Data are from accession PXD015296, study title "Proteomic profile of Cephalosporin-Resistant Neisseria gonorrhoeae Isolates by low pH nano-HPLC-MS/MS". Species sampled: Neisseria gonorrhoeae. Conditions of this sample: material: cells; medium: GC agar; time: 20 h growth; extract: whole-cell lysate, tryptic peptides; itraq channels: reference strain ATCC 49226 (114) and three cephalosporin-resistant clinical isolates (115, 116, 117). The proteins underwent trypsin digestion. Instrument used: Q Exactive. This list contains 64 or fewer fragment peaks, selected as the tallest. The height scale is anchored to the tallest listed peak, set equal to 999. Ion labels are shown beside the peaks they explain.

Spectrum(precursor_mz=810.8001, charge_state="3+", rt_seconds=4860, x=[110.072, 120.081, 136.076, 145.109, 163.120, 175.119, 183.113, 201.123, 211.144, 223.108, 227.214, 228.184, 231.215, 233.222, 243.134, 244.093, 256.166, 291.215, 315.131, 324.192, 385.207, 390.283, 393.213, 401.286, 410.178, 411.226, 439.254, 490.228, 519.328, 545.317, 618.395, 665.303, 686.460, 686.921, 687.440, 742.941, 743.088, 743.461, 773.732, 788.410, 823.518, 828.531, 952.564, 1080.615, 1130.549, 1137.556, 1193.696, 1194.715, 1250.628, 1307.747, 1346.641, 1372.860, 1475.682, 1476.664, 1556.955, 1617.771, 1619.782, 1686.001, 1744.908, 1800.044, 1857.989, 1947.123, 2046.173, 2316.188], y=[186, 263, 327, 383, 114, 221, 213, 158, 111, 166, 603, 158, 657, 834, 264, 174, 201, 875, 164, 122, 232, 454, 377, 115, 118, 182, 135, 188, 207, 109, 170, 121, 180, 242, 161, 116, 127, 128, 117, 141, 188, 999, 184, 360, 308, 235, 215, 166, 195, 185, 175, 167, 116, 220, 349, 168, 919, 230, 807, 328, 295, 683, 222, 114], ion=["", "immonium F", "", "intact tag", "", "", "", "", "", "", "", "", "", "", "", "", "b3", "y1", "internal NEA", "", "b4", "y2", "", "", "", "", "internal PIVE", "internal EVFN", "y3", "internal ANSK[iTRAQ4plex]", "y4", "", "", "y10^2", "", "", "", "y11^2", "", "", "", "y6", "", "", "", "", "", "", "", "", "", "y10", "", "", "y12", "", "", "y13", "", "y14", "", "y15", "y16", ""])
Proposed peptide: AAIEVFNEAIANSK[iTRAQ4plex]PIVEVK[iTRAQ4plex]
Conf.: secure
Measured neutral mass: 2429.378 Da
Residues the ladder does not order: A1-I3, A11-K14, P15-I16